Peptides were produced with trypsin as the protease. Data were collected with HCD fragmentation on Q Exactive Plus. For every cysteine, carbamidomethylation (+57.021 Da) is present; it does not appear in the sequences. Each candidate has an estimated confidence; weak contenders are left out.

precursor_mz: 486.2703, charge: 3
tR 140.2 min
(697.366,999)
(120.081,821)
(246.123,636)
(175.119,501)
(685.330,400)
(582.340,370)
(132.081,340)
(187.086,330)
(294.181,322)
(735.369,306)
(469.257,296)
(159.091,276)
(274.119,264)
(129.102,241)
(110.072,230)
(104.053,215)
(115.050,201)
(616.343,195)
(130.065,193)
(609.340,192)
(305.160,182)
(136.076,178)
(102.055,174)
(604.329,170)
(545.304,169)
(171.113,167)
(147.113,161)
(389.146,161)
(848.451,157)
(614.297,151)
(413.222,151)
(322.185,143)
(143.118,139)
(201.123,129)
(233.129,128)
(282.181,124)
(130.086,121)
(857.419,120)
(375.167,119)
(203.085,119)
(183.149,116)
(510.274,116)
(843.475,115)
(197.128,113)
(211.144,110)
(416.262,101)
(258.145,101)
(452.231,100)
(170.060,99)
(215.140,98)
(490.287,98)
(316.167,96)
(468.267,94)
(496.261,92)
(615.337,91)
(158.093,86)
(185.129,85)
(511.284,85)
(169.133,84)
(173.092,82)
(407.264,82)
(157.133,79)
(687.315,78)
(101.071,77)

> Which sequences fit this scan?
MAIPPVIMNTLEK
Reliability: 0.99

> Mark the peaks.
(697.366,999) unassigned
(120.081,821) unassigned
(246.123,636) unassigned
(175.119,501) unassigned
(685.330,400) unassigned
(582.340,370) unassigned
(132.081,340) unassigned
(187.086,330) unassigned
(294.181,322) unassigned
(735.369,306) y6
(469.257,296) unassigned
(159.091,276) unassigned
(274.119,264) unassigned
(129.102,241) y1-H2O
(110.072,230) unassigned
(104.053,215) immonium M
(115.050,201) unassigned
(616.343,195) unassigned
(130.065,193) unassigned
(609.340,192) b6
(305.160,182) unassigned
(136.076,178) unassigned
(102.055,174) immonium E
(604.329,170) y5
(545.304,169) unassigned
(171.113,167) unassigned
(147.113,161) y1
(389.146,161) unassigned
(848.451,157) y7
(614.297,151) unassigned
(413.222,151) b4
(322.185,143) unassigned
(143.118,139) unassigned
(201.123,129) unassigned
(233.129,128) unassigned
(282.181,124) unassigned
(130.086,121) y1-NH3
(857.419,120) unassigned
(375.167,119) unassigned
(203.085,119) b2
(183.149,116) unassigned
(510.274,116) b5
(843.475,115) unassigned
(197.128,113) unassigned
(211.144,110) unassigned
(416.262,101) unassigned
(258.145,101) y2-H2O
(452.231,100) unassigned
(170.060,99) unassigned
(215.140,98) unassigned
(490.287,98) y4
(316.167,96) b3
(468.267,94) unassigned
(496.261,92) unassigned
(615.337,91) unassigned
(158.093,86) unassigned
(185.129,85) unassigned
(511.284,85) unassigned
(169.133,84) unassigned
(173.092,82) unassigned
(407.264,82) unassigned
(157.133,79) unassigned
(687.315,78) unassigned
(101.071,77) unassigned

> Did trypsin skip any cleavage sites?
It has none.

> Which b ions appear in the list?
b2, b3, b4, b5 and b6.